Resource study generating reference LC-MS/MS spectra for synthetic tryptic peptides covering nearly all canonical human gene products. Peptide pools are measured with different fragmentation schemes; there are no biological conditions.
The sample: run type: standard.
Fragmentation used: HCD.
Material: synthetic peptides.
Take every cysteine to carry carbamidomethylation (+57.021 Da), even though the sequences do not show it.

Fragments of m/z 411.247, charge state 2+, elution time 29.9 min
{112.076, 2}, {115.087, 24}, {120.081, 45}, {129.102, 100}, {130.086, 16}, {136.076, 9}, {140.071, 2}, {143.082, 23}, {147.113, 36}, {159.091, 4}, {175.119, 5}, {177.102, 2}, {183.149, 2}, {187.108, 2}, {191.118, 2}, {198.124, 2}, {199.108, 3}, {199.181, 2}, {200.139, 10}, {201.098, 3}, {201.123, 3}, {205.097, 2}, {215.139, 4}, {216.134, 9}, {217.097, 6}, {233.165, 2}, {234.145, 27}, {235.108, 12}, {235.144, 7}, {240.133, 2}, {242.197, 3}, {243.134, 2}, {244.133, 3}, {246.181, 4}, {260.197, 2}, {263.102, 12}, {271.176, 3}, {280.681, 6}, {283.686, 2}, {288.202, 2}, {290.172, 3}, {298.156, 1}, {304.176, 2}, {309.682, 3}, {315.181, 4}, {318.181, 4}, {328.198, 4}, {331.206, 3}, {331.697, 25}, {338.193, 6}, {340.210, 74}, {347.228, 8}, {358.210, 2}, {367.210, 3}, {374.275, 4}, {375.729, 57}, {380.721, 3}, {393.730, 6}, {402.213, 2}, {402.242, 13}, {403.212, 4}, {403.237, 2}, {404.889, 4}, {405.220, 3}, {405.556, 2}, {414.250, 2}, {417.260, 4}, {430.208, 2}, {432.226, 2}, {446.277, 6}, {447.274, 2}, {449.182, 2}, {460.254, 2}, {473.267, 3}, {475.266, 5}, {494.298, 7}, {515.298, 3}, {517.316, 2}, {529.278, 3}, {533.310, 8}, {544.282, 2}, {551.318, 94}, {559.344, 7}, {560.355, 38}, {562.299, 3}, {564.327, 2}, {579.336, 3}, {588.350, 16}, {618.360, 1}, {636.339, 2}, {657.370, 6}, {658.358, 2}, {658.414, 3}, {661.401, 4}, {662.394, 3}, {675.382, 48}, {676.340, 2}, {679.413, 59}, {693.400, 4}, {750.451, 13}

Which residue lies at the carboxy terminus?
Lysine (K)

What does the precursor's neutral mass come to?
820.479 Da, which is the difference m/z − 1.00728 multiplied by 2.

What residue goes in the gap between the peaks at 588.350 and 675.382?
Taking the difference yields 87.032, in agreement with serine (S), residue mass 87.032.

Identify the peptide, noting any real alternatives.
AAKGFLSK
Confidence in the match: 99%

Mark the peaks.
a2 115.087, imm(F) 120.081, y1-H2O 129.102, y1-NH3 130.086, b2 143.082, y1 147.113, int(GF-CO) 177.102, int(AK) 200.139, int(LS) 201.123, int(GF) 205.097, y2-H2O 216.134, y2 234.145, b3 271.176, int(GFL) 318.181, b4 328.198, y6-H2O^2 331.206, y6-NH3^2 331.697, b7^2 338.193, y6^2 340.210, y3 347.228, y7^2 375.729, p-H2O^2 402.242, int(KGFL) 446.277, a5 447.274, b5 475.266, y4 494.298, y5-H2O 533.310, y5 551.318, a6 560.355, b6 588.350, b7-H2O 657.370, b7-NH3 658.358, y6-H2O 661.401, b7 675.382, y6 679.413, y7 750.451

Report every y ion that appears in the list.
y1, y2, y3, y4, y5, y6 and y7.